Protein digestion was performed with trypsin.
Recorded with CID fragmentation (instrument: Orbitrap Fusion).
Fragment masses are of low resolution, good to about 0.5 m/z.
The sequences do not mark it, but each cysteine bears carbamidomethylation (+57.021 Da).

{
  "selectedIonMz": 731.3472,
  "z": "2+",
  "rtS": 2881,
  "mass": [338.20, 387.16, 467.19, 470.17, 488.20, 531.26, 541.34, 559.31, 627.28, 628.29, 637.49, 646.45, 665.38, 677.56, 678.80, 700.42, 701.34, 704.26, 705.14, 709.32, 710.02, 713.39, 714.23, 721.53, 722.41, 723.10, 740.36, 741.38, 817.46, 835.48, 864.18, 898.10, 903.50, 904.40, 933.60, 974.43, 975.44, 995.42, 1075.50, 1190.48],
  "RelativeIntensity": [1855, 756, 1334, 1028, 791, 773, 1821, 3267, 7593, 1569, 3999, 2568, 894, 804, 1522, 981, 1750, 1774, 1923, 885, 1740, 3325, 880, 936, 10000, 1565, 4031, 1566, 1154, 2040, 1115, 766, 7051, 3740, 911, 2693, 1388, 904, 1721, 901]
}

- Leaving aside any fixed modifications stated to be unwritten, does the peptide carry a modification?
  Negative.

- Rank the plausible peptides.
  VATDTAYLCEYR
Certainty: 0.99
Next best: -

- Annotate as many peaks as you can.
  338.20 is y2, 467.19 is y3, 627.28 is y4, 740.36 is y5, 903.50 is y6, 974.43 is y7, 1075.50 is y8, 1190.48 is y9, 646.45 is y10++, 387.16 is b4, 488.20 is b5, 559.31 is b6, 835.48 is b8, 995.42 is b9, 637.49 is y10-H2O++, 470.17 is b5-H2O, 541.34 is b6-H2O, 704.26 is b7-H2O, 817.46 is b8-H2O, 531.26 is a6, 628.29 is y4 iso1, 741.38 is y5 iso1, 904.40 is y6 iso1, 975.44 is y7 iso1

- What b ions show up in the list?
  b4, b5, b6, b8 and b9.

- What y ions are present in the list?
  y2, y3, y4, y5, y6, y7, y8, y9 and y10.